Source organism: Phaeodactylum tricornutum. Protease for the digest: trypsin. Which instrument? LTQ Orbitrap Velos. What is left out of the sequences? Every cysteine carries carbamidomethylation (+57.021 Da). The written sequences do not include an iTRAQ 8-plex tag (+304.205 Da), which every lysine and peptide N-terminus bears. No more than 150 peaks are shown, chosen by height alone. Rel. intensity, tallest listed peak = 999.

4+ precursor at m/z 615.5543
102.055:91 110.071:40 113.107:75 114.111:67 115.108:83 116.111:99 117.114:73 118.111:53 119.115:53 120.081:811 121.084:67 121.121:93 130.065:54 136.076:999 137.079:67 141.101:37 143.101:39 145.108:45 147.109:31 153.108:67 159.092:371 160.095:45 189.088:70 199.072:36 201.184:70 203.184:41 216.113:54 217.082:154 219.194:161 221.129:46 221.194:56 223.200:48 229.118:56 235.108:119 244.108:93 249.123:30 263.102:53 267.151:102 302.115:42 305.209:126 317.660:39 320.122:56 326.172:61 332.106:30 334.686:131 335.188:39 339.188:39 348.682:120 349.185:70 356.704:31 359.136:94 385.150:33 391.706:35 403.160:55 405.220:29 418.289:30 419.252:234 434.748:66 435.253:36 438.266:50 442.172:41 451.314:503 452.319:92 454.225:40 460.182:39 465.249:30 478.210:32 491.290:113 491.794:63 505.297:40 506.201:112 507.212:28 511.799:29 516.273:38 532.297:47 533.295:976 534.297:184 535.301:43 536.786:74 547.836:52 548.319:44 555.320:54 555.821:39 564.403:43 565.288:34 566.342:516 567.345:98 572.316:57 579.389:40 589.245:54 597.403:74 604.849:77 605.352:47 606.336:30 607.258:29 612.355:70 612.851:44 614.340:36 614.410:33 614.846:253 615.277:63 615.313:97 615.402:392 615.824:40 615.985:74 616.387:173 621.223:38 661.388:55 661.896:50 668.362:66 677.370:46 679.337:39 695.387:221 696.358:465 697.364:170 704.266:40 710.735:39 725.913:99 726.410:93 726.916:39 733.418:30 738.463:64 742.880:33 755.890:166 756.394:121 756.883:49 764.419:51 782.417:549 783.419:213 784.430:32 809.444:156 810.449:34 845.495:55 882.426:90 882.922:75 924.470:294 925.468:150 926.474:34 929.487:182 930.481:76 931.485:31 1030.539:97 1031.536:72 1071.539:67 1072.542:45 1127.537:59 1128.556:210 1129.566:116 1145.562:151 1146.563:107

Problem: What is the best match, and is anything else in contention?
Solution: NNYLDFGWDTFSEDK, probability 99%

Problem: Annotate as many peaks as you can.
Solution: 102.06 = imm(E) | 113.11 = tag reporter | 114.11 = tag reporter | 115.11 = tag reporter | 116.11 = tag reporter | 117.11 = tag reporter | 118.11 = tag reporter | 119.12 = tag reporter | 121.12 = tag reporter | 136.08 = imm(Y) | 137.08 = imm(Y) isotope | 159.09 = imm(W) | 160.10 = imm(W) isotope | 189.09 = internal DT-CO | 199.07 = internal DT-H2O | 216.11 = internal GW-CO | 217.08 = internal DT | 221.13 = internal TF-CO | 229.12 = internal LD | 235.11 = internal FS | 244.11 = internal GW | 249.12 = internal TF | 263.10 = internal DF | 302.12 = internal WD | 305.21 = intact tag | 320.12 = internal DFG | 332.11 = internal SED | 339.19 = y3-H2O++ | 359.14 = internal GWD | 385.15 = internal WDT-H2O | 391.71 = y4++ | 403.16 = internal WDT | 419.25 = b1 | 451.31 = y1 | 452.32 = y1 isotope | 460.18 = internal GWDT | 465.25 = y5++ | 505.30 = a2 | 506.20 = internal DFGW | 516.27 = b2-NH3 | 533.30 = b2 | 534.30 = b2 isotope | 535.30 = b2 2nd isotope | 566.34 = y2 | 567.35 = y2 isotope | 668.36 = a3 | 677.37 = y3-H2O | 679.34 = b3-NH3 | 695.39 = y3 | 696.36 = b3 | 697.36 = b3 isotope | 764.42 = y4-H2O | 782.42 = y4 | 783.42 = y4 isotope | 809.44 = b4 | 810.45 = b4 isotope | 882.43 = y12++ | 882.92 = y12++ isotope | 924.47 = b5 | 925.47 = b5 isotope | 926.47 = b5 2nd isotope | 929.49 = y5 | 1030.54 = y6 | 1031.54 = y6 isotope | 1071.54 = b6 | 1072.54 = b6 isotope | 1127.54 = y7-H2O | 1128.56 = b7 | 1129.57 = b7 isotope | 1145.56 = y7 | 1146.56 = y7 isotope

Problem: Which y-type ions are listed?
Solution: y1, y2, y3, y4, y5, y6, y7 and y12.

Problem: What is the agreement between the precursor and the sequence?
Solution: Calculated m/z: 615.5548; error: -0.9 ppm.

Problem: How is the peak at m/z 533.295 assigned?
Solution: The signal at m/z 533.295 corresponds to b2, namely the first 2 residues (NN), charge 1+.

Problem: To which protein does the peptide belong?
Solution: Fucoxanthin-chlorophyll a-c binding protein A, chloroplastic (FCPA, Q08584), residues 148 to 162 (not unique: other genes encoding it, 1).